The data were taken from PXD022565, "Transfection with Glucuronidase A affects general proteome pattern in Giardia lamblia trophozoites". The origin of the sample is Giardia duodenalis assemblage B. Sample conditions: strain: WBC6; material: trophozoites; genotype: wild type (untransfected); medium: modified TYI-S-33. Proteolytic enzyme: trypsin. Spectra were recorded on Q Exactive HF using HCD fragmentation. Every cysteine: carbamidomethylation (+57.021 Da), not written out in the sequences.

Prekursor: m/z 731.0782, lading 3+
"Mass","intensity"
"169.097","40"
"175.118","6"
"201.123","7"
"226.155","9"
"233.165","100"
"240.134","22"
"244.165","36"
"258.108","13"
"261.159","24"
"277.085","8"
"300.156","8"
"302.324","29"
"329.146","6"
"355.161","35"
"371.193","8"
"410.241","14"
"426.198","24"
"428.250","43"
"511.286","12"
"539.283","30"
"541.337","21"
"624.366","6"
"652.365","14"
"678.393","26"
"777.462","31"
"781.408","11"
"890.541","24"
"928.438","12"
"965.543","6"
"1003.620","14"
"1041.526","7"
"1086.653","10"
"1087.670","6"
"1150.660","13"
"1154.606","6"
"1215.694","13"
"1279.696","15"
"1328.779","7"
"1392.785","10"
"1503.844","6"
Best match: FLPAADALLEM[+15.9949]IIVHLPSPK (high)
PTMs: oxidation on M11; Molecular formula: C103H167N23O27S; Calculated mass: 2190.2122 Da; Precursor error: +0.2 ppm; Backbone bonds with an ion: 11 of 19; Protein: Protein Translation Elongation factor 2 (EF-2) (QR46_1356, A0A132NX19); Taxon: Giardia duodenalis; Neutral mass: 2190.213 Da; Stretches of unproven order: F1-L2, P3-L8, P17-S18, P19-K20
Annotated peaks: y2 244.17 | y4 428.25 | y5 541.34 | y6 678.39 | y7 777.46 | y8 890.54 | y9 1003.62 | y10 1150.66 | y11 1279.70 | y12 1392.79 | b2 261.16 | y2-H2O 226.16 | y4-H2O 410.24 | a2 233.17 | int. PA 169.10 | int. PAA 240.13 | int. AAD 258.11 | int. EM[+15.9949] 277.09 | int. DAL 300.16 | int. AADA 329.15 | int. PAAD 355.16 | int. ADAL 371.19 | int. PAADA 426.20 | int. PAADAL 539.28